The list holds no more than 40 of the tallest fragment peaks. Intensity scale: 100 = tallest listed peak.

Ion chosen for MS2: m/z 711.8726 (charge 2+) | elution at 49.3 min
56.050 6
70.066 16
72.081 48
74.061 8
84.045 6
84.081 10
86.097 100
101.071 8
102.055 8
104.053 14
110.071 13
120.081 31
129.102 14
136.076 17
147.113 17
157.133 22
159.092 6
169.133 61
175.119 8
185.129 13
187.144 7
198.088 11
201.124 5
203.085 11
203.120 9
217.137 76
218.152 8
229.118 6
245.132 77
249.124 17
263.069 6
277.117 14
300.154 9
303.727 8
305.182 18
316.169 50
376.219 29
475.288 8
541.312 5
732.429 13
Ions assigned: 72.081 [imm(V)], 74.061 [imm(T)], 84.081 [imm(K-NH3)], 86.097 [imm(L/I)], 104.053 [imm(M)], 129.102 [y1-H2O], 147.113 [y1], 157.133 [internal AL-CO], 185.129 [internal AL], 201.124 [internal SL], 203.085 [internal MA], 217.137 [a2], 229.118 [internal LD], 245.132 [b2], 263.069 [internal DM[+15.9949]], 300.154 [internal ALD], 305.182 [y3], 316.169 [b3], 376.219 [y4], 475.288 [y5], 732.429 [y8]
Rank 1: LMALDM[+15.9949]GSLVAGTK
Estimated confidence: 0.99
Chemical formula: C60H107N15O20S2
Calculated mass: 1421.7258 Da
Mass error: +3.4 ppm
Matched intensity: 68%
Cleavages seen: 7 of 13
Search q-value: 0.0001
Protein: ATP-binding subunit ClpA (ClpA) (FTRO_0050940, A0A3F3H046)
Location: 243-256
Neutral mass: 1421.731 Da
Stretches of unproven order: L1-M2, L4-M6, G7-L9, G12-T13

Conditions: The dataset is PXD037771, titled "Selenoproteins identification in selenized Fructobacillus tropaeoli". Sample organism: Fructobacillus tropaeoli. The sample: strain: CRL 2034; material: cell-free extract; medium: MRSf; time: 24 h growth; extract: size-exclusion chromatography selenium peak fraction, trypsin digest. Digestion was done with trypsin. Which instrument and fragmentation? Q Exactive HF and HCD.